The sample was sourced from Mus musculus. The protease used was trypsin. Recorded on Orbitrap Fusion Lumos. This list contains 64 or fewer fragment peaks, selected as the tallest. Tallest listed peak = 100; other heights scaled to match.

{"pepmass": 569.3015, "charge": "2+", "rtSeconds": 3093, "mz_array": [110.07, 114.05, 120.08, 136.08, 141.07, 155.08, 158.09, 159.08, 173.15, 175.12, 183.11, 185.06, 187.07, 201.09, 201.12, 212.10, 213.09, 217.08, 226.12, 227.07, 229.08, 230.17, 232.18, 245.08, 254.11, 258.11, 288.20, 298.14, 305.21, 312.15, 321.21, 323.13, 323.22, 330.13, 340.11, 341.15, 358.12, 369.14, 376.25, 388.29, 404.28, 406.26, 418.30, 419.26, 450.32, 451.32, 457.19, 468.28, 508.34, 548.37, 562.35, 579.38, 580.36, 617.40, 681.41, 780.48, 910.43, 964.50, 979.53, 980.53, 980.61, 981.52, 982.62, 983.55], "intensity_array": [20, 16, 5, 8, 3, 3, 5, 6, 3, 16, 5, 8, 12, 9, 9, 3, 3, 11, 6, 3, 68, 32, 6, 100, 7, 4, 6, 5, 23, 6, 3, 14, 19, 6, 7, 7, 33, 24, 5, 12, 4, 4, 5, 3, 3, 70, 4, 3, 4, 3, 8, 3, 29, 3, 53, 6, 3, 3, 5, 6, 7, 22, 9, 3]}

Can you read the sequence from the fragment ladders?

Precursor neutral mass is 1136.588 Da (m/z 569.3015, charge state 2+).

We read the y series from the C-terminus, starting from water plus a proton (19.018):
y1 451.32: +432.30 = K(+304.21)
y2 580.36: +129.04 = E
y3 681.41: +101.05 = T
y4 780.48: +99.07 = V
Remainder from the last y ion to MH+: 357.12 = a gap, left open

b ions read from the N-terminal end; the starting point is a proton (1.007):
b1 114.05: +113.04 = A with the terminal +42.01
b2 229.08: +115.03 = D
b3 358.12: +129.04 = E
b4 457.19: +99.07 = V
MH+ less water exceeds the last b ion by 662.40, corresponding to a gap, left open

For the matched peptide, (ac)-ADEVTEK(tmtpro), the calculated mass is 1136.589 Da.

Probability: 99%
Assigned peaks: [(114.05, "b1"), (201.09, "a2"), (229.08, "b2"), (305.21, "tag ion"), (330.13, "a3"), (340.11, "b3-H2O"), (358.12, "b3"), (451.32, "y1"), (457.19, "b4"), (562.35, "y2-H2O"), (580.36, "y2"), (681.41, "y3"), (780.48, "y4")]